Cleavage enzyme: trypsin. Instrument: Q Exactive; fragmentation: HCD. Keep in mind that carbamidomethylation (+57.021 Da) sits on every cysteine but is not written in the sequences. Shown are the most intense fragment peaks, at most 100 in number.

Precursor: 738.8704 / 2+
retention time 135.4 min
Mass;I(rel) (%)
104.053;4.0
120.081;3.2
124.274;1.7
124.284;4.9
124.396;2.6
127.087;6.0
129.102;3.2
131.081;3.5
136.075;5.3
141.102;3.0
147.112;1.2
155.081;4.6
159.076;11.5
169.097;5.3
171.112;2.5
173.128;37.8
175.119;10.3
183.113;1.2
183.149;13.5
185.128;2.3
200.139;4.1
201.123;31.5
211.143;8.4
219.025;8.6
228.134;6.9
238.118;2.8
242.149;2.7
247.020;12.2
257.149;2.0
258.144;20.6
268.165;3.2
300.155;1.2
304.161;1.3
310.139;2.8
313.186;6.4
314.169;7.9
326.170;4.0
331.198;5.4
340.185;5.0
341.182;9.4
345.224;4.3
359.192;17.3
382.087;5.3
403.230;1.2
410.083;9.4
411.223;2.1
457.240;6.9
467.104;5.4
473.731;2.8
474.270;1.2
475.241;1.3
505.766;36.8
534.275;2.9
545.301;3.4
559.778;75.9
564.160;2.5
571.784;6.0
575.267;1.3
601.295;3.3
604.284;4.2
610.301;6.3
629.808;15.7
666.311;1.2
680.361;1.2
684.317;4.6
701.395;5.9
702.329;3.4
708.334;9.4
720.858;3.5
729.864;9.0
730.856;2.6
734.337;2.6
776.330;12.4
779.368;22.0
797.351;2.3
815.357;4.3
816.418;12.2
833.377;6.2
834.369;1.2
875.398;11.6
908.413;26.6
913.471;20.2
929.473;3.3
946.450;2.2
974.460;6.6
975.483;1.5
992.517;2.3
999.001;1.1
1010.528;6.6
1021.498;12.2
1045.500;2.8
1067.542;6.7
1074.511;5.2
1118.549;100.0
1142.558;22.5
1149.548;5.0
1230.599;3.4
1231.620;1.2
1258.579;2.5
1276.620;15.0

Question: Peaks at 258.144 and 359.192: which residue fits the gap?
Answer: The residue mass of threonine (T) is 101.048, which matches the gap of 101.048.

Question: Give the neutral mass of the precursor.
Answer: With 1.00728 as the proton mass, (m/z − 1.00728) × 2 = 1475.726 Da.

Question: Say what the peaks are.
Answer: 175.119: y_1 | 345.224: y_3 | 474.270: y_4 | 545.301: y_5 | 708.334: y_6 | 779.368: y_7 | 908.413: y_8 | 1021.498: y_9 | 1118.549: y_10 | 559.778: y_10++ | 610.301: y_11++ | 1276.620: y_12 | 201.123: b_2 | 258.144: b_3 | 359.192: b_4 | 457.240: y_4-NH3 | 601.295: y_11-H2O++ | 629.808: y_12-H2O++ | 183.113: b_2-H2O | 341.182: b_4-H2O | 680.361: b_7-H2O | 173.128: a_2 | 331.198: a_4 | 729.864: p-H2O++ | 131.081: int. GT-CO | 159.076: int. GT | 171.112: int. LG | 183.149: int. PL-CO | 211.143: int. PL | 300.155: int. EAV | 314.169: int. LEA | 340.185: int. PLE | 411.223: int. PLEA | 104.053: immonium M

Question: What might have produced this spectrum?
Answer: SLGTPLEAM[Dioxidation]AEAVR [highly likely]

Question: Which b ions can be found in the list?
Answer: b2, b3 and b4.